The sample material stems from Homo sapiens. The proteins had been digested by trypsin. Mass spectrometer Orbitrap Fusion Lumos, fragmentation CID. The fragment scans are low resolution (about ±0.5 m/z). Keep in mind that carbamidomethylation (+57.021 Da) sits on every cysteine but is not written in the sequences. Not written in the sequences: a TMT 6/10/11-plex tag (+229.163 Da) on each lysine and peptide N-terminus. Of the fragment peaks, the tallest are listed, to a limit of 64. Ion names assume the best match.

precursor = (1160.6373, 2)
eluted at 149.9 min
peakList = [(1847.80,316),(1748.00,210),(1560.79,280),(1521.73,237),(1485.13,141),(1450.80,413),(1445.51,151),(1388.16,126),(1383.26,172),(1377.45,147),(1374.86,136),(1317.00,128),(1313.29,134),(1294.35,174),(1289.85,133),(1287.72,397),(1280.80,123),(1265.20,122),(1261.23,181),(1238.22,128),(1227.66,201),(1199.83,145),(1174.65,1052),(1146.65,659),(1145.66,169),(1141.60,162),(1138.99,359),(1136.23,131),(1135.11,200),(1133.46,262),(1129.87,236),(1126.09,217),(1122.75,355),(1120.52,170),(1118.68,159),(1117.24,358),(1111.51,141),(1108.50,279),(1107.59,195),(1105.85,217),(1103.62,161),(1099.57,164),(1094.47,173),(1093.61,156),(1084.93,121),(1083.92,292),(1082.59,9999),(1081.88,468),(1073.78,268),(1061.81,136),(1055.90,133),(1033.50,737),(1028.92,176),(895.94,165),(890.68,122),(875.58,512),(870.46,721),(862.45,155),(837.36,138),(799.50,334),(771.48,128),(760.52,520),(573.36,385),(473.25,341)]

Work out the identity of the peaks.
y2 473.25, y5 760.52, y6 875.58, y9 1174.65, y10 1287.72, y11 1450.80, y12 1521.73, y14 1748.00, b3 573.36, b5 799.50, b6 870.46, b7 1033.50, b8 1146.65, b12 1560.79

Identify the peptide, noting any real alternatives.
LDDLLAYLPSDDSSLPK, very high

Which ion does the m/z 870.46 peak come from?
m/z 870.46 corresponds to b6, i.e. the first 6 residues (LDDLLA), charge 1+.

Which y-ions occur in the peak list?
y2, y5, y6, y9, y10, y11, y12 and y14.

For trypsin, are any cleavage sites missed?
No, none.